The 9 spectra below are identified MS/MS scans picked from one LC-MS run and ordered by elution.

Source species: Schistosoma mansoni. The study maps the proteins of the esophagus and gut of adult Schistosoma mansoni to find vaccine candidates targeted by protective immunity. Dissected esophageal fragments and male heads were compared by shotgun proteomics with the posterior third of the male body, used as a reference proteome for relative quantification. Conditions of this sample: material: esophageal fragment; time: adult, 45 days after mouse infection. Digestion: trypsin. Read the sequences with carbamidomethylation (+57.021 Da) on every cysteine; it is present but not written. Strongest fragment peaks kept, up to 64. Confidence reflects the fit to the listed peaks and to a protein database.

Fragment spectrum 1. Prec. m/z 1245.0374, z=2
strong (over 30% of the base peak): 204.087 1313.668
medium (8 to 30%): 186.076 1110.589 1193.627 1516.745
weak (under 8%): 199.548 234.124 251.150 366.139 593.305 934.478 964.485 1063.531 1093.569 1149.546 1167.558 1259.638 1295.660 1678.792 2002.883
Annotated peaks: 1313.668 Y1, 204.087 ox HexNAc, 1110.589 Y0, 1516.745 Y2, 186.076 ox HexNAc-H2O, 366.139 ox HexHexNAc, 251.150 b(2), 1678.792 Y3, 593.305 b(5), 964.485 b(9), 2002.883 Y5
Candidate sequences: {"LHENVN[+1378.4757]GSIK": "fairly confident, 90%"}
Modifications: an N-glycan of composition HexNAc2Hex6 on N6
Monoisotopic mass: 2488.0586 Da
Source protein: Signal peptidase complex catalytic subunit SEC11 (G4VN62)
Location: 103-112
Residues whose order the peaks leave open: L1-H2, E3-V5, N6-I9

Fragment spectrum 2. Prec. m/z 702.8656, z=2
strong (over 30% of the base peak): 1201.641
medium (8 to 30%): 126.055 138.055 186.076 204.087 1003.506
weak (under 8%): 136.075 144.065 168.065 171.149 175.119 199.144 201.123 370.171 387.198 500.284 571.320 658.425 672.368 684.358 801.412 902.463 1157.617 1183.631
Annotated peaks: 1201.641 Y0, 138.055 ox HexNAc fragment, 204.087 ox HexNAc, 1003.506 y(9), 186.076 ox HexNAc-H2O, 168.065 ox HexNAc-2H2O, 175.119 y(1), 672.368 y(6), 387.198 y(3), 144.065 ox HexNAc fragment, 902.463 y(8), 171.149 a(2), 801.412 y(7), 199.144 b(2), 571.320 y(5), 500.284 y(4), 684.358 b(7)-H2O, 370.171 y(3)-NH3, 201.123 internal-VT
Candidate sequences: {"VVTTETAIPDR with O-linked sugar of composition HexNAc1 (+203.079 Da) (unlocalised)": "fairly confident, 90%"}

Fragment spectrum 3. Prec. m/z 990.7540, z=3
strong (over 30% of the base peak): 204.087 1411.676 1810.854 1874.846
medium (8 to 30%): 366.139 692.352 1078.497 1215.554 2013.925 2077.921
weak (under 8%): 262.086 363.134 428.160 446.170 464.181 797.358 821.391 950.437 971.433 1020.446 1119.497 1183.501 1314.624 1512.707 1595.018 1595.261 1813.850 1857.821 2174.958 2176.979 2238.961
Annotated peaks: 1874.846 Y0, 204.087 ox HexNAc, 1411.676 y(11), 366.139 ox HexHexNAc, 2077.921 Y1, 692.352 y(5), 1215.554 y(9), 1078.497 y(8), 950.437 y(7), 821.391 y(6), 446.170 b(4)-H2O, 1183.501 b(10), 262.086 b(2), 797.358 b(7), 1314.624 y(10), 464.181 b(4), 363.134 b(3)
Candidate sequences: {"M[+15.9949]N[+1095.3966]TTPVHQEEPSFWR": "fairly confident, 90%"}
Modifications: oxidation on M1 and an N-glycan of composition HexNAc3Hex3 on N2
Monoisotopic mass: 2969.2383 Da
Source protein: MEG-8 family (G4VLP3)
Location: 38-52
Residues whose order the peaks leave open: M1-N2, P11-R15

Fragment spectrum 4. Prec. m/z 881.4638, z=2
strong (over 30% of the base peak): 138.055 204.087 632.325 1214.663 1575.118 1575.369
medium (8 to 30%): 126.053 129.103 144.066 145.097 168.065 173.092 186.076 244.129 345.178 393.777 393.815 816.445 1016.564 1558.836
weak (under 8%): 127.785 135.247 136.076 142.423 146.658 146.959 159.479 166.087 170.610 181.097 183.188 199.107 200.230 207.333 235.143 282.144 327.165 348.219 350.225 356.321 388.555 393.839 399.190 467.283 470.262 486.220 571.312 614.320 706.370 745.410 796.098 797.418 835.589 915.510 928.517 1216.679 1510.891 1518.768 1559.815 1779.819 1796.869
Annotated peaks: 632.325 y(6), 138.055 ox HexNAc fragment, 204.087 ox HexNAc, 1214.663 y(12), 173.092 b(2), 816.445 y(8), 1558.836 Y0, 168.065 ox HexNAc-2H2O, 244.129 b(3), 186.076 ox HexNAc-H2O, 145.097 a(2), 129.103 y(1)-H2O, 144.066 ox HexNAc fragment, 1016.564 y(10), 345.178 b(4), 199.107 internal-TP, 745.410 y(7), 915.510 y(9), 327.165 b(4)-H2O, 470.262 internal-PTTVA, 614.320 y(6)-H2O, 399.190 internal-PTAE, 486.220 internal-PTAES, 181.097 internal-TP-H2O
Candidate sequences: {"TAATPTTVAIPTAESK with O-linked sugar of composition HexNAc1 (+203.079 Da); the site is not settled": "fairly confident, 90%"}

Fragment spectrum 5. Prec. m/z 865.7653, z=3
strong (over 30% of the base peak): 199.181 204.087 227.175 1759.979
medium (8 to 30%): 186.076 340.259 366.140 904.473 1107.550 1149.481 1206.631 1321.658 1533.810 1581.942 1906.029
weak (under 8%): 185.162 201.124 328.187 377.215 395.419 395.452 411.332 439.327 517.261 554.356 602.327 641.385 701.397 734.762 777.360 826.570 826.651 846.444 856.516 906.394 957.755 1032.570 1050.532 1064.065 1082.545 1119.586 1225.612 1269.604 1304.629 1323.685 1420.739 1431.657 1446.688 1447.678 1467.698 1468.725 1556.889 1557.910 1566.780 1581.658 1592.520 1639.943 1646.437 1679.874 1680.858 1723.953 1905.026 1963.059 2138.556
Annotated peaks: 1759.979 Y1, 204.087 ox HexNAc, 199.181 a(2), 227.175 b(2), 340.259 b(3), 186.076 ox HexNAc-H2O, 1906.029 Y1+Fuc, 366.140 ox HexHexNAc, 1963.059 Y2, 1556.889 Y0, 701.397 y(6), 377.215 y(3), 328.187 internal-LVD, 856.516 b(8), 439.327 b(4), 554.356 b(5), 411.332 a(4), 641.385 b(6)
Candidate sequences: {"IILVDSSKPN[+1038.3751]LTTR": "fairly confident, 90%"}
Modifications: an N-glycan of composition HexNAc2Hex3Fuc1 on N10
Monoisotopic mass: 2594.2685 Da
Residues whose order the peaks leave open: S7-K8, P9-L11, T12-R14

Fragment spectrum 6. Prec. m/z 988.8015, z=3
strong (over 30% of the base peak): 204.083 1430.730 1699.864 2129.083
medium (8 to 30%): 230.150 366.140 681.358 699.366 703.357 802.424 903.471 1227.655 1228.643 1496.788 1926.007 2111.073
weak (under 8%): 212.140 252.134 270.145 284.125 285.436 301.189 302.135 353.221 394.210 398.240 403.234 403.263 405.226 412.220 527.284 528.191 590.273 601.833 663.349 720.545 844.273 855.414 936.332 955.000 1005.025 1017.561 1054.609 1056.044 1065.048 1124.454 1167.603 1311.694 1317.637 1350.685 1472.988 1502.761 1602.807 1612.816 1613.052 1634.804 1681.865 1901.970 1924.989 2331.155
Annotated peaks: 2129.083 Y1, 903.471 y(8), 703.357 y(6), 230.150 internal-TK, 1496.788 b(14), 1227.655 y(11), 699.366 b(7), 366.140 ox HexHexNAc, 802.424 y(7), 1926.007 Y0, 681.358 b(7)-H2O, 590.273 y(5), 212.140 internal-TK-H2O, 1065.048 Y1 2+, 284.125 b(3)-H2O, 302.135 b(3), 412.220 b(4)-H2O, 252.134 internal-PTA-H2O, 398.240 internal-ATKP, 270.145 internal-PTA, 528.191 ox Hex2HexNAc, 527.284 b(5), 301.189 internal-ATK
Candidate sequences: {"EATKPTAPNITVLCTGPR with an N-glycan of about 1038 Da, composition not settled": "fairly confident, 90%"}

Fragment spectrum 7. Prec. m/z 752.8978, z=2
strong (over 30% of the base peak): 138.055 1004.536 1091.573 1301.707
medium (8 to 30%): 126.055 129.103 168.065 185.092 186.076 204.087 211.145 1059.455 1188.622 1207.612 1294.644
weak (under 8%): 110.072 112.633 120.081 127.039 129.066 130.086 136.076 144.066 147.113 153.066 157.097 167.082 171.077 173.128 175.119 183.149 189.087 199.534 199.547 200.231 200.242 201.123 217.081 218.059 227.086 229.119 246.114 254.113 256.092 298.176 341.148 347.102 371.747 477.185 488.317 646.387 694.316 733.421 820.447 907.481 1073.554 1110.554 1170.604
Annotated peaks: 1301.707 Y0, 1004.536 y(10), 138.055 ox HexNAc fragment, 1091.573 y(11), 204.087 ox HexNAc, 186.076 ox HexNAc-H2O, 168.065 ox HexNAc-2H2O, 1188.622 y(12), 185.092 internal-PS, 211.145 b(2), 144.066 ox HexNAc fragment, 907.481 y(9), 183.149 a(2), 157.097 internal-PS-CO, 820.447 y(8), 175.119 y(1), 298.176 b(3), 733.421 y(7), 646.387 y(6), 1073.554 y(11)-H2O, 1170.604 y(12)-H2O, 167.082 internal-PS-H2O, 173.128 internal-LS-CO, 488.317 y(4), 201.123 internal-LS
Candidate sequences: {"LPSPSSSSALSLR and O-linked sugar of composition HexNAc1 (+203.079 Da), position not fixed by the fragments": "fairly confident, 90%"}

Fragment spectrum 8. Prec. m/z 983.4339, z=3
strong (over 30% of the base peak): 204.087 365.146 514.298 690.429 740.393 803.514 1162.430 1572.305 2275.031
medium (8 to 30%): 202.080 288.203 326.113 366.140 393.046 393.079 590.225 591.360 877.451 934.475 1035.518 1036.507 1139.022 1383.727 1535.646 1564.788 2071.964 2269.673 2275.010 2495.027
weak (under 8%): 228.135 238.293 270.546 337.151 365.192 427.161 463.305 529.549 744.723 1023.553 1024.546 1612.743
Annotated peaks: 740.393 y(6), 204.087 ox HexNAc, 2275.031 Y1, 514.298 y(4), 365.146 b(3), 1035.518 y(9), 877.451 y(7), 288.203 y(2), 934.475 y(8), 202.080 b(2), 366.140 ox HexHexNAc, 2071.964 Y0, 337.151 a(3)
Candidate sequences: {"SNYLWCNVTGHPEPEIR carrying about 876 Da of N-glycan of unsettled composition": "fairly confident, 90%"}

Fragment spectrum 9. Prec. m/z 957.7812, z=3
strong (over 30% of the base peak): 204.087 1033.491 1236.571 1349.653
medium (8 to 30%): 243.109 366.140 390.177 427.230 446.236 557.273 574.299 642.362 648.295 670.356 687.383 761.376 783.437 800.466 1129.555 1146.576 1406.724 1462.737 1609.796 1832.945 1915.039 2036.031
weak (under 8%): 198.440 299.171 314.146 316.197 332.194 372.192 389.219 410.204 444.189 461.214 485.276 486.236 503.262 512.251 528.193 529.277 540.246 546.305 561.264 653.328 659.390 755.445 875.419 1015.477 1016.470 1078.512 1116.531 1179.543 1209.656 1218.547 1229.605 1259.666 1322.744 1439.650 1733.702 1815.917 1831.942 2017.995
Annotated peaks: 204.087 ox HexNAc, 1033.491 y(10), 1832.945 Y0, 1146.576 y(11), 2036.031 Y1, 574.299 b(5), 648.295 y(6), 687.383 b(6), 670.356 b(6)-NH3, 366.140 ox HexHexNAc, 557.273 b(5)-NH3, 243.109 internal-NQ, 761.376 y(7), 446.236 y(4), 390.177 internal-NQF, 427.230 b(4), 800.466 b(7), 1129.555 y(11)-NH3, 1406.724 y(13), 783.437 b(7)-NH3, 1259.666 y(12), 1016.470 y(10)-NH3, 875.419 y(8), 561.264 y(5), 503.262 internal-NQFI, 299.171 b(3), 546.305 a(5), 461.214 internal-ANQF, 314.146 internal-ANQ, 332.194 y(3), 372.192 y(7)-H2O 2+, 528.193 ox Hex2HexNAc, 1015.477 y(10)-H2O, 389.219 internal-QFI, 659.390 a(6), 410.204 b(4)-NH3
Candidate sequences: {"LANQFIIGTNLSDNGQK plus an N-glycan near 1038 Da; its composition is open": "fairly confident, 90%"}